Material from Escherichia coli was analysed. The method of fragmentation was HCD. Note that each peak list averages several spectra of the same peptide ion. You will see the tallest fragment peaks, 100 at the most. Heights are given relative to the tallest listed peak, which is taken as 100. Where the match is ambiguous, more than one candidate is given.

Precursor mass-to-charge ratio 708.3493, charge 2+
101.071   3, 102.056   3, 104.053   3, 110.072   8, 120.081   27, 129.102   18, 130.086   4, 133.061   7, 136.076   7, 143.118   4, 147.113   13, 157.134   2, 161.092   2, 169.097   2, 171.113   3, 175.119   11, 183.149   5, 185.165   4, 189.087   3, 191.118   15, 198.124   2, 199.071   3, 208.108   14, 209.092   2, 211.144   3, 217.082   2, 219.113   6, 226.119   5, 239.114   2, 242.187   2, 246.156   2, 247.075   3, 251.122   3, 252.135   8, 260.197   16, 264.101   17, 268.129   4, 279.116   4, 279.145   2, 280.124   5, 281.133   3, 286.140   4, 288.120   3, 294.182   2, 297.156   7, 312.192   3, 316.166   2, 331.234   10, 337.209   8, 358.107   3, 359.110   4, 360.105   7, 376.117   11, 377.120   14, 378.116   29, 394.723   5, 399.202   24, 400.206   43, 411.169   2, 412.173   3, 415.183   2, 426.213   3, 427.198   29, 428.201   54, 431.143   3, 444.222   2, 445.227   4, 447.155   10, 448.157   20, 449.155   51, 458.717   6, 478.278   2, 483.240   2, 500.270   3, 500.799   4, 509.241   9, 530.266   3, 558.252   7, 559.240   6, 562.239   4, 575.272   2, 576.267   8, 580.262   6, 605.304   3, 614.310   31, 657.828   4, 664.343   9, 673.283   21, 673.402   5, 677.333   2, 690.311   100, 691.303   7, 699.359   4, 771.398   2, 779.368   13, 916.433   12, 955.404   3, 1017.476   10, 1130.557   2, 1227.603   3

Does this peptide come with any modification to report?
Yes, it bears deamidation on N7.

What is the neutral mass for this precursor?
With 1.00728 as the proton mass, (m/z − 1.00728) × 2 = 1414.684 Da.

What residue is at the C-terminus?
The residue is arginine (R).

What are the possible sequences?
TSPITHN(deam)GEGVFR
Confidence: 0.99

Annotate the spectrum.
175.12 → y(1)
478.28 → y(4)
664.34 → y(6)
779.37 → y(7)
916.43 → y(8)
458.72 → y(8)(2+)
1017.48 → y(9)
509.24 → y(9)(2+)
1130.56 → y(10)
1227.60 → y(11)
614.31 → y(11)(2+)
657.83 → y(12)(2+)
189.09 → b(2)
286.14 → b(3)
500.27 → b(5)
605.30 → y(11)-18(2+)
268.13 → b(3)-18
161.09 → a(2)
102.06 → imm. E
110.07 → imm. H
120.08 → imm. F